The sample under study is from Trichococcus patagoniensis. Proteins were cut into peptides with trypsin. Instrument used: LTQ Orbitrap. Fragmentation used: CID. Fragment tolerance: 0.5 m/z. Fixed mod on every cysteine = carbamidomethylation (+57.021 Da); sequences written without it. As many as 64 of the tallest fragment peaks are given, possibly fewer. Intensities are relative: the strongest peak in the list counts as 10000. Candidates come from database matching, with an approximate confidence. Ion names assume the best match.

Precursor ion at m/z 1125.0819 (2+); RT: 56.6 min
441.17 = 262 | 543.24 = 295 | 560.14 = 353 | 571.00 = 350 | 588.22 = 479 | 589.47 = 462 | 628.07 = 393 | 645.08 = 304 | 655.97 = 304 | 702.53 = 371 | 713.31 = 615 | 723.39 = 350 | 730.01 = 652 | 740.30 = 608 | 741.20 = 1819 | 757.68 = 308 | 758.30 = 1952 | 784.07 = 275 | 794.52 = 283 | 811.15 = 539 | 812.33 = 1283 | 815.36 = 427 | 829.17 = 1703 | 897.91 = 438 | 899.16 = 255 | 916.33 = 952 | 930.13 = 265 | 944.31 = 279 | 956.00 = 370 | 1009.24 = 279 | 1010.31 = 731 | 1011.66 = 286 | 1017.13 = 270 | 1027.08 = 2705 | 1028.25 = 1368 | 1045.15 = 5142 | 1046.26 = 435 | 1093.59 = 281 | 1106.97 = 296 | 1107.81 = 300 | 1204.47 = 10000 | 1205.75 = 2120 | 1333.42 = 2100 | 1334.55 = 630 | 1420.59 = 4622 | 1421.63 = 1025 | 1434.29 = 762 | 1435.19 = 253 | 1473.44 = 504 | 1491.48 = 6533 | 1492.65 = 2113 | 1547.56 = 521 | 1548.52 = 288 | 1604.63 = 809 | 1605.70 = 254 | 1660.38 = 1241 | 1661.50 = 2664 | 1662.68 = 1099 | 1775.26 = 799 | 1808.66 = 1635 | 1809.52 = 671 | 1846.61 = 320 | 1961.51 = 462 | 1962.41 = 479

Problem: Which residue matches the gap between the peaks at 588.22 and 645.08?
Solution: With a residue mass of 57.02, glycine (G) matches the gap of 56.86.

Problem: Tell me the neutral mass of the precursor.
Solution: Applying (m/z − 1.00728) × 2 yields 2248.149 Da.

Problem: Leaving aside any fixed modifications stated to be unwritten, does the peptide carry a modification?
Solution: No.

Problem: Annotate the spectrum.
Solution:
mz,ion
1204.47,y10
1491.48,y13
1045.15,b11
1420.59,y12
1027.08,b11-18
1661.50,y15
1492.65,y13 M+1
1333.42,y11
758.30,b8
741.20,b8-17
829.17,b9
1808.66,y16
812.33,b9-17
1660.38,b16
1662.68,y15 M+1
1421.63,y12 M+1
916.33,b10
1604.63,y14
1434.29,b14
1809.52,y16 M+1
1334.55,y11 M+1
740.30,b8-18
811.15,b9-18
1547.56,b15
1473.44,y13-18
588.22,b6
1046.26,b11 M+1
815.36,y7
628.07,b7-17
560.14,a6
1846.61,b18
645.08,b7
1548.52,b15 M+1
944.31,y8
441.17,b5
1605.70,y14 M+1
1435.19,b14 M+1

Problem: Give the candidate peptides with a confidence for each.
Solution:
1. AGVNVFGIASEPYELLDADLR [0.99]

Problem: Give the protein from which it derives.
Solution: ATP-grasp domain-containing protein (C8U37_10443, A0A2T5INJ6), residues 24 to 44.